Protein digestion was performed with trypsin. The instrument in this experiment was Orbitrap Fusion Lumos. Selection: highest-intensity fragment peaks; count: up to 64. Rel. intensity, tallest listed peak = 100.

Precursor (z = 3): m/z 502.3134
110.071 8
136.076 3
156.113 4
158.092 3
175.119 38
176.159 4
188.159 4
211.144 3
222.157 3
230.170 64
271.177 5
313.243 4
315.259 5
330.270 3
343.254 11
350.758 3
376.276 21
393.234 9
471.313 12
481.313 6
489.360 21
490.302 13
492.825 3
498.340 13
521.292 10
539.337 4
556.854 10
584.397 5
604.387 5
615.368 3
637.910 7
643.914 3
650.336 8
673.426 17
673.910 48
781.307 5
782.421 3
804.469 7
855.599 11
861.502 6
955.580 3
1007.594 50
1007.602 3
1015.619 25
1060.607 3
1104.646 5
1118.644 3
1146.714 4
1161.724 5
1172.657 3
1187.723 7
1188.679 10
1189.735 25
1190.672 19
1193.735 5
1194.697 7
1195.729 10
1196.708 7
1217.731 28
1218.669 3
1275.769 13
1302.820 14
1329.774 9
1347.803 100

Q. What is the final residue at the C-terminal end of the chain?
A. Arginine (R)

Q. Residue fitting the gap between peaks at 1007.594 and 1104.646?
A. Peak-to-peak difference 97.052; matches proline (P), residue mass 97.053.

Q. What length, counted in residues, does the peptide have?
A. 8 residues.

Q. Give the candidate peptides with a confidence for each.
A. (tmt)-YQEK(tmt)PLLR, probability 0.99

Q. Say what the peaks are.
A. 175.119 (y1), 498.340 (y4), 855.599 (y5), 492.825 (y6++), 556.854 (y7++), 393.234 (b1), 521.292 (b2), 650.336 (b3), 1007.594 (b4), 1104.646 (b5), 1217.731 (b6), 158.092 (y1-NH3), 271.177 (y2-NH3), 481.313 (y4-NH3), 1189.735 (a6), 615.368 (internal-QEK(tmt)), 136.076 (Imm-Y), 230.170 (tag ion)

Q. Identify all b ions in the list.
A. b1, b2, b3, b4, b5 and b6.